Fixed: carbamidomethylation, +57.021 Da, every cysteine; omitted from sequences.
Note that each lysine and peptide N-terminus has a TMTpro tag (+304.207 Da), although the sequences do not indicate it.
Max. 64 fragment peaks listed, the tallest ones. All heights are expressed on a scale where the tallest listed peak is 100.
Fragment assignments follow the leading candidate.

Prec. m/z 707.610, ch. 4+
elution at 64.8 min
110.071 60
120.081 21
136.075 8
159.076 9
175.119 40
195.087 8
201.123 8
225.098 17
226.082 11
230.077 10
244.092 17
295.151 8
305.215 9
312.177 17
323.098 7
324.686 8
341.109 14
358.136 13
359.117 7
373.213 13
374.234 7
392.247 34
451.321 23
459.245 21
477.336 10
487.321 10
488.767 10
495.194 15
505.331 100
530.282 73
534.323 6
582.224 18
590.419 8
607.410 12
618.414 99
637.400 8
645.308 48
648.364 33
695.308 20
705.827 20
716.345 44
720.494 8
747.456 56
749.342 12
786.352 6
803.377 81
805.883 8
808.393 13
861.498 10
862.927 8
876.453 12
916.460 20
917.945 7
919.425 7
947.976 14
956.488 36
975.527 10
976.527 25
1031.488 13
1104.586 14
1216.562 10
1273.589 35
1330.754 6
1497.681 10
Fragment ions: 110.071 -> imm(H), 120.081 -> imm(F), 159.076 -> int SA, 175.119 -> y1, 195.087 -> int HG, 201.123 -> int LS, 225.098 -> int SH, 226.082 -> int EN-H2O, 230.077 -> int ND, 244.092 -> int EN, 295.151 -> y2-NH3, 305.215 -> cleaved tag, 312.177 -> y2, 341.109 -> int END-H2O, 358.136 -> int NDQ, 359.117 -> int END, 392.247 -> b1, 459.245 -> y3, 477.336 -> a2, 487.321 -> b2-H2O, 505.331 -> b2, 530.282 -> y4, 590.419 -> a3, 618.414 -> b3, 645.308 -> y5, 705.827 -> y13 2+, 716.345 -> y6, 747.456 -> b4, 749.342 -> y14 2+, 786.352 -> y7-NH3, 803.377 -> y7, 805.883 -> y15 2+, 861.498 -> b5, 916.460 -> y8, 917.945 -> y17-NH3 2+, 947.976 -> b15-NH3 2+, 956.488 -> b15 2+, 976.527 -> b6, 1031.488 -> y9, 1104.586 -> b7, 1216.562 -> y11, 1273.589 -> y12, 1330.754 -> b9, 1497.681 -> y14
What it could be:
  SLLENDQLLSHGGQDLSADAFHR	very high
Calculated mass: 2826.4221 Da | Share of listed intensity explained: 82% | Bonds covered: 21 of 22 | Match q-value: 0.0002 | Organism: Homo sapiens | Precursor neutral mass: 2826.411 Da

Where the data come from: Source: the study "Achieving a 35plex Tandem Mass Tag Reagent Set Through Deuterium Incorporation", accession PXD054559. organism=Homo sapiens. Conditions of this sample: material: cells. The protease used was trypsin. Fragmentation was carried out by HCD.